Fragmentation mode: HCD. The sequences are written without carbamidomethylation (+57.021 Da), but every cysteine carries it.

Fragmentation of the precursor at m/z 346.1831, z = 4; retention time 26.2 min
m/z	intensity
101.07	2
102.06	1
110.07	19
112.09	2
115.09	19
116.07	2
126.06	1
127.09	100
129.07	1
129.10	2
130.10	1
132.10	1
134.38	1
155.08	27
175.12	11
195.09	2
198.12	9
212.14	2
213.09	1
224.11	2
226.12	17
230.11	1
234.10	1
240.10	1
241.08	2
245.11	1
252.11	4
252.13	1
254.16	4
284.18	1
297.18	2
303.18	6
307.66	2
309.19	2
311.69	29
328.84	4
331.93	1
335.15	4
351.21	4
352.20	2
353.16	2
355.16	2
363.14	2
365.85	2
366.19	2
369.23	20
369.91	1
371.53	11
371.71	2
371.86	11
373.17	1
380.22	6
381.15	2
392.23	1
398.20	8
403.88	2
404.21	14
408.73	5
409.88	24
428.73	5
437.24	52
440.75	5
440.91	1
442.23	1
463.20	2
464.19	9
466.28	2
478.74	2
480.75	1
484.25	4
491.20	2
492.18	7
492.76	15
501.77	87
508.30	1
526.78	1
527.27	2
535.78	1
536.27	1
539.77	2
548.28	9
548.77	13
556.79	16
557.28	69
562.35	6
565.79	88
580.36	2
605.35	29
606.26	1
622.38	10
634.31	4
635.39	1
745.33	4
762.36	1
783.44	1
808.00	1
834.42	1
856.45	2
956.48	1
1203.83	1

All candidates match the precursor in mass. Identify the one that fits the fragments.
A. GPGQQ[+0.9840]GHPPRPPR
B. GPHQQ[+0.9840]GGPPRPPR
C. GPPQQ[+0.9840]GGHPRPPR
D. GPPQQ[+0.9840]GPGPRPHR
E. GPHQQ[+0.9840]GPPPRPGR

(C)
Totals of matched b and y ions: 7 for A, 8 for B, 13 for C, 10 for D and 6 for E.

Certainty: 98%
Interpreted peaks:
175.12 y1
369.23 y3
622.38 y5
311.69 y5²⁺
380.22 y6²⁺
408.73 y7²⁺
437.24 y8²⁺
501.77 y9²⁺
565.79 y10²⁺
409.88 y11³⁺
307.66 y11⁴⁺
442.23 y12³⁺
331.93 y12⁴⁺
155.08 b2
252.13 b3
254.16 y2-H2O
351.21 y3-H2O
352.20 y3-NH3
508.30 y4-NH3
605.35 y5-NH3
303.18 y5-NH3²⁺
371.71 y6-NH3²⁺
856.45 y8-NH3
428.73 y8-NH3²⁺
557.28 y10-NH3²⁺
127.09 a2
195.09 internal-GH
198.12 internal-PQ-CO
226.12 internal-PQ
252.11 internal-GGH
355.16 internal-PQQ[+0.9840]
381.15 internal-Q[+0.9840]GGH
606.26 internal-PQQ[+0.9840]GGH
101.07 Imm-Q
110.07 Imm-H
112.09 Imm-R-NH3